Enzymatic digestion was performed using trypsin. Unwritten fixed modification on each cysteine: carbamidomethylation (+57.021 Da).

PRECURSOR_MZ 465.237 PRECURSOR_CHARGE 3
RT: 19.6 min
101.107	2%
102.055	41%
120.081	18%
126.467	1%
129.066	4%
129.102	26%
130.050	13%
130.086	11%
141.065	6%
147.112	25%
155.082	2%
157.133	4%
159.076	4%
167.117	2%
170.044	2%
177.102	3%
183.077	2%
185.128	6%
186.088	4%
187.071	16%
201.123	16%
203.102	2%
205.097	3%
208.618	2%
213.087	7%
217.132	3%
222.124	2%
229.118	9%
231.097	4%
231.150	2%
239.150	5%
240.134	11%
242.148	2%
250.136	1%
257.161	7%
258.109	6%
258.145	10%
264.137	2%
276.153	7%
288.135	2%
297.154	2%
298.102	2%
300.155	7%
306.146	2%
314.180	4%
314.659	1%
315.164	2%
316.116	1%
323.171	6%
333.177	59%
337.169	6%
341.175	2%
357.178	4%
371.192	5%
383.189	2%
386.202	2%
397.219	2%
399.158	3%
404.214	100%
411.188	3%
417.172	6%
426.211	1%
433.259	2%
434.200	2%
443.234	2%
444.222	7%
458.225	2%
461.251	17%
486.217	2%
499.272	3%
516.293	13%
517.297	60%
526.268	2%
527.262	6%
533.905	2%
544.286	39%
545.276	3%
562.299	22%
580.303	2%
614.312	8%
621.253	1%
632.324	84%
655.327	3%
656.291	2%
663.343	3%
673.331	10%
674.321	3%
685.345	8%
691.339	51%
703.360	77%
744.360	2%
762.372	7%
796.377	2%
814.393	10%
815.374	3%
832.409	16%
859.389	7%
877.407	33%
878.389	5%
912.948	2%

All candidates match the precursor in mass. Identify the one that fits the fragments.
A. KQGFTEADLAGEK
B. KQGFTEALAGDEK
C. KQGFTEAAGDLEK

Option A. Matched b and y ions by option: 15 for A, 11 for B and 11 for C.

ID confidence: 99%
Peaks accounted for: y1 147.112 | y2 276.153 | y3 333.177 | y4 404.214 | y5 517.297 | y6 632.324 | y7 703.360 | y8 832.409 | b2 257.161 | b3 314.180 | b4 461.251 | b5 562.299 | b6 691.339 | b7 762.372 | b8 877.407 | y1-H2O 129.102 | y1-NH3 130.086 | y2-H2O 258.145 | y3-H2O 315.164 | y4-H2O 386.202 | y6-H2O 614.312 | y7-H2O 685.345 | y8-H2O 814.393 | y8-NH3 815.374 | y9-H2O^2+ 458.225 | b2-H2O 239.150 | b2-NH3 240.134 | b2-H2O^2+ 120.081 | b3-NH3 297.154 | b4-H2O 443.234 | b4-NH3 444.222 | b4-H2O^2+ 222.124 | b5-H2O 544.286 | b5-NH3 545.276 | b6-H2O 673.331 | b6-NH3 674.321 | b6-H2O^2+ 337.169 | b7-H2O 744.360 | b8-H2O 859.389 | a1 101.107 | a6 663.343 | int(AG) 129.066 | int(LA-CO) 157.133 | int(AD-CO) 159.076 | int(GF-CO) 177.102 | int(LA) 185.128 | int(QG) 186.088 | int(AD) 187.071 | int(DL-CO) 201.123 | int(TE-CO) 203.102 | int(GF) 205.097 | int(TE-H2O) 213.087 | int(DL) 229.118 | int(TE) 231.097 | int(LAG) 242.148 | int(AGE) 258.109 | int(GFT-H2O) 288.135 | int(EAD-H2O) 298.102 | int(ADL) 300.155 | int(GFT) 306.146 | int(EAD) 316.116 | int(DLAG) 357.178 | int(ADLA) 371.192 | int(QGFT) 434.200 | immonium E 102.055